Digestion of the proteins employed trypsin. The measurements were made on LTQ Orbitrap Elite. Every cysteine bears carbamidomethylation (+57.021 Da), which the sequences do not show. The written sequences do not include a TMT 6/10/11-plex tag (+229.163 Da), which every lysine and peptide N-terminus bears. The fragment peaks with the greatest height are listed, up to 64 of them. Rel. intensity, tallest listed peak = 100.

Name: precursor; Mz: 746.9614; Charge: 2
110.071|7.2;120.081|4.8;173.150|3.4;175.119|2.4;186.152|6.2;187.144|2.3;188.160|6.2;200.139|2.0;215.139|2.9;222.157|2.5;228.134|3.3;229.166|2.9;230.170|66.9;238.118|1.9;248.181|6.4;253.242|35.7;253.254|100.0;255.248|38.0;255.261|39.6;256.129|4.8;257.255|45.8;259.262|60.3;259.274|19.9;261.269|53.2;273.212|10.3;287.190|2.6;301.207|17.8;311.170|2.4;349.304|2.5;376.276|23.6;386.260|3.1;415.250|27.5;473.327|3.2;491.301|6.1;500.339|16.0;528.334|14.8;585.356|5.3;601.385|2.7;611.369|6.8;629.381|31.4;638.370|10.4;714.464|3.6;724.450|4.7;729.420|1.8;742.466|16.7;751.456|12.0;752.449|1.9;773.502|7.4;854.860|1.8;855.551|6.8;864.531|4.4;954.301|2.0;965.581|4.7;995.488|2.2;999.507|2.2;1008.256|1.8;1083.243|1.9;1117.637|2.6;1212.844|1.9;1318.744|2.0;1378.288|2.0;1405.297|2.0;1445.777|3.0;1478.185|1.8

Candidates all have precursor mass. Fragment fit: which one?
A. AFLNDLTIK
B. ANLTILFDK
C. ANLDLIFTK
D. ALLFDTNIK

It's B: ANLTILFDK. Matched ions (b and y): 3 for A, 13 for B, 6 for C and 3 for D.

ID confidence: 0.99
Annotated peaks:
- immonium F, 120.08
- cleaved tag, 230.17
- a1, 273.21
- b1, 301.21
- y1, 376.28
- b2, 415.25
- y2, 491.30
- a3, 500.34
- b3, 528.33
- a4, 601.39
- b4-H2O, 611.37
- b4, 629.38
- y3, 638.37
- b5-H2O, 724.45
- b5, 742.47
- y4, 751.46
- b6, 855.55
- y5, 864.53
- y6, 965.58
- b8, 1117.64